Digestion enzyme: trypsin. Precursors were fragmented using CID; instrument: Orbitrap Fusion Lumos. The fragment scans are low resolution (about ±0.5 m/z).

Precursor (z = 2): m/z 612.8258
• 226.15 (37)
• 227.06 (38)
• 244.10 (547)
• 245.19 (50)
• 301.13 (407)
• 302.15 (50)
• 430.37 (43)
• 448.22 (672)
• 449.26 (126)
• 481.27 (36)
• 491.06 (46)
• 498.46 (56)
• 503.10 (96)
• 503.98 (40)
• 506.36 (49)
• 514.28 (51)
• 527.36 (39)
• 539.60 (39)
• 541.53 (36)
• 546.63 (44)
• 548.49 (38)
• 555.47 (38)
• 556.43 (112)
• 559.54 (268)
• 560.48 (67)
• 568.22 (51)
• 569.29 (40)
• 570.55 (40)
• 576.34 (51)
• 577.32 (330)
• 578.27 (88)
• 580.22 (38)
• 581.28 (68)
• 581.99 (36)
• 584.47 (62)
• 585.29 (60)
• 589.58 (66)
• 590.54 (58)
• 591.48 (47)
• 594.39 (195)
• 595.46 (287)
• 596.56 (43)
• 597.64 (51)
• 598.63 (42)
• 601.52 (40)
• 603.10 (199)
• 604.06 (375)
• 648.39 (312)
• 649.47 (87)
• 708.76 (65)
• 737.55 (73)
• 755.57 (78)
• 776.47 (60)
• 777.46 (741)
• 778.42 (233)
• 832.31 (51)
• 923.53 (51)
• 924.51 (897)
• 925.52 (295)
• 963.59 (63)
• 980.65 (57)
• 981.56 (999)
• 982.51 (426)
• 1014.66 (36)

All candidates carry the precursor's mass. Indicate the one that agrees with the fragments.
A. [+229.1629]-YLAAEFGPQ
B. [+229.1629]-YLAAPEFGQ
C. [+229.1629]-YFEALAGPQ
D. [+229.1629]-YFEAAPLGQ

A fits best.

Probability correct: 0.99
Annotation: y2-H2O = 226.15, y2-NH3 = 227.06, y2 = 244.10, y3 = 301.13, y4 = 448.22, y4+i = 449.26, b2 = 506.36, b3 or y5 = 577.32, precursor-H2O^2 = 604.06, y6 or b4 = 648.39, b5 = 777.46, b5+i = 778.42, b6 = 924.51, b6+i = 925.52, b7-H2O = 963.59, b7 = 981.56, b7+i = 982.51